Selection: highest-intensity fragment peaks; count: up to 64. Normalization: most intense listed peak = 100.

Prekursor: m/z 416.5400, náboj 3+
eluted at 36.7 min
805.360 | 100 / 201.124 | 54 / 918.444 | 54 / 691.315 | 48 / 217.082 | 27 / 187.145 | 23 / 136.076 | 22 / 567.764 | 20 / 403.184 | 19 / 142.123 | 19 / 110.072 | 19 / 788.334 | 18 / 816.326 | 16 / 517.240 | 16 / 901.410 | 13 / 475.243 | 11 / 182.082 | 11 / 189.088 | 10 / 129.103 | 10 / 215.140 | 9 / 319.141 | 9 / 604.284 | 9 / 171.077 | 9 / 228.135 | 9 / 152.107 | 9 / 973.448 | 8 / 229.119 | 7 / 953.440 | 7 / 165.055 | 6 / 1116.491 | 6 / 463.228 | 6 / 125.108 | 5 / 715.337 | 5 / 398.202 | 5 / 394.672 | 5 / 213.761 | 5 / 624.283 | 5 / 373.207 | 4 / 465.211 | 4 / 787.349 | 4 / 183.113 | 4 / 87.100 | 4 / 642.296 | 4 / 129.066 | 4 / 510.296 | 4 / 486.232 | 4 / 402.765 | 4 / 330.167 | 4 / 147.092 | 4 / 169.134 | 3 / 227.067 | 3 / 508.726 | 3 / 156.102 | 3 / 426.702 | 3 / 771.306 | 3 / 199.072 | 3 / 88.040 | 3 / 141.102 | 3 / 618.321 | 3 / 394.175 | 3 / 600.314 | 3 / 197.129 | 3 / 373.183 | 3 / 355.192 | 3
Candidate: LTDINSERHY (secure, 99%)
Mods: none; Formula: C53H82N16O19; Error: +3.2 ppm; Bonds covered: 9 of 9; Organism: Homo sapiens; Stretches of unproven order: none
Interpreted peaks:
805.360: y6
201.124: int. DI-CO
918.444: y7
691.315: y5
217.082: int. TD
187.145: a2
136.076: Y immonium
567.764: y9++
403.184: y6++
110.072: H immonium
788.334: y6-NH3
517.240: y8++
475.243: y3
182.082: y1
189.088: int. TD-CO
215.140: b2
319.141: y2
604.284: y4
228.135: int. IN
229.119: int. DI
394.672: y6-NH3++
787.349: y6-H2O
330.167: b3
508.726: y8-NH3++
199.072: int. TD-H2O
88.040: D immonium
394.175: y6-H2O++
197.129: b2-H2O
373.183: int. SER

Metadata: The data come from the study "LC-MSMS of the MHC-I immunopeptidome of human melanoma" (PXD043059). Sampled organism(s): Homo sapiens. The peptides were analyzed without enzymatic digestion. Recorded on orbitrap.